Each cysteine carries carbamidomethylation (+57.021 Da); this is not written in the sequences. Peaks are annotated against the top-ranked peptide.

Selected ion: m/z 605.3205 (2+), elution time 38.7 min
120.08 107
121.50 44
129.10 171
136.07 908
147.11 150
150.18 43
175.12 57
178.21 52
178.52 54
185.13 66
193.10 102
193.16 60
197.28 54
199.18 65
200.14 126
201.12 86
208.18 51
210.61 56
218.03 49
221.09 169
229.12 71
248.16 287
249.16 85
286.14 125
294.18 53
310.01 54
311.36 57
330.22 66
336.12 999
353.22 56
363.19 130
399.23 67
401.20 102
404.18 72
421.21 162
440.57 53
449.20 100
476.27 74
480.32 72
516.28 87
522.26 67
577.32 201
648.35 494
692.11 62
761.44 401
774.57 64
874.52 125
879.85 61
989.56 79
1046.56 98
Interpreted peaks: 147.11 (y1+), 248.16 (y2+), 363.19 (y3+), 476.27 (y4+), 577.32 (y5+), 648.35 (y6+), 761.44 (y7+), 874.52 (y8+), 989.56 (y9+), 221.09 (b2+), 336.12 (b3+), 449.20 (b4+), 129.10 (y1-H2O+), 193.10 (a2+), 421.21 (a4+), 185.13 (int. IA), 201.12 (int. DL-CO), 229.12 (int. DL), 286.14 (int. GDL), 401.20 (int. ATIN[Deamidated]), 136.07 (imm(Y))
Proposed peptide: YGDLIATIN[Deamidated]TK [0.99]
Matched intensity: 73% | Protein match: SusC-like TonB-dependent receptor (Fjoh_4559, A5FB67) | Location: 503-513 | Species: Flavobacterium johnsoniae

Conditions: The specimen is from Flavobacterium johnsoniae UW101. Recorded for this sample: strain: UW101; extract: SDS-PAGE gel bands, trypsin digest. Proteolysis was carried out with trypsin. Spectra were acquired on Orbitrap Fusion Lumos.